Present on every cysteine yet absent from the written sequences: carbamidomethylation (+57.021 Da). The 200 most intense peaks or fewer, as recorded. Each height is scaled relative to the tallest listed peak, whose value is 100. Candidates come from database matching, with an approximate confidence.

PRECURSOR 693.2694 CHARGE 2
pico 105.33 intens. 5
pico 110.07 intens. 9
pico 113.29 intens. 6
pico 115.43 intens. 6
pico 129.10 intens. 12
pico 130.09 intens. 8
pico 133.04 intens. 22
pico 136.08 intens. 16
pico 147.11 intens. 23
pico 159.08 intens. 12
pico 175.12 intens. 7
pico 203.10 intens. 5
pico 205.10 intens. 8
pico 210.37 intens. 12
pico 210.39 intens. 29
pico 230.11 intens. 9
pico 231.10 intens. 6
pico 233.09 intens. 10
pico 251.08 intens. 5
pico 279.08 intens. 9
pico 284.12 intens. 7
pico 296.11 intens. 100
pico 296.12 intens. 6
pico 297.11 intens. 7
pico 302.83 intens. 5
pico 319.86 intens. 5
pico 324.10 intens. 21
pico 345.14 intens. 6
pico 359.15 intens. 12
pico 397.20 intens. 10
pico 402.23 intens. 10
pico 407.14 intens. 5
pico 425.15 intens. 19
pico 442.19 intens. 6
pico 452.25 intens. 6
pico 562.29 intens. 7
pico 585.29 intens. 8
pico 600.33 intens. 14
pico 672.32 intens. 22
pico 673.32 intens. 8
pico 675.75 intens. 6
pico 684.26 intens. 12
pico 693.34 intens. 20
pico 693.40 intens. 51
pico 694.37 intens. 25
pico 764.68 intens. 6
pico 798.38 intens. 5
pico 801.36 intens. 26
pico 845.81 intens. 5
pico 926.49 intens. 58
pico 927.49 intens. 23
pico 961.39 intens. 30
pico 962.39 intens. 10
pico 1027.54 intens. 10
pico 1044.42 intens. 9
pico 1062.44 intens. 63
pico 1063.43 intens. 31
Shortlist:
1. CYTCESSTSYK | 0.99
Modifications: only the fixed ones; Formula: C56H84N14O23S2; Explained intensity: 52%
Explained peaks:
- y1-18, 129.10
- y1-17, 130.09
- a1, 133.04
- immonium Y, 136.08
- y1, 147.11
- a2, 296.11
- a2 13C, 297.11
- b2, 324.10
- y3, 397.20
- b3-18, 407.14
- b3, 425.15
- y5, 585.29
- y6, 672.32
- y6 13C, 673.32
- precursor-18(2+), 684.26
- y7, 801.36
- y8, 961.39
- y8 13C, 962.39
- y9-18, 1044.42
- y9, 1062.44
- y9 13C, 1063.43
Probable co-eluting peptide: TGAETPGATPTPASK (2+), giving b2 159.08, b3 230.11, b4 359.15, y4 402.23, y6 600.33, y10 926.49, y11 1027.54

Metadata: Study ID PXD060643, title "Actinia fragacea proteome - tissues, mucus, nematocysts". The sample was prepared from Actinia fragacea. Conditions of this sample: material: nematocysts; extract: SDT buffer protein extract, trypsin digest. Protease used: trypsin. Instrument = Q Exactive HF.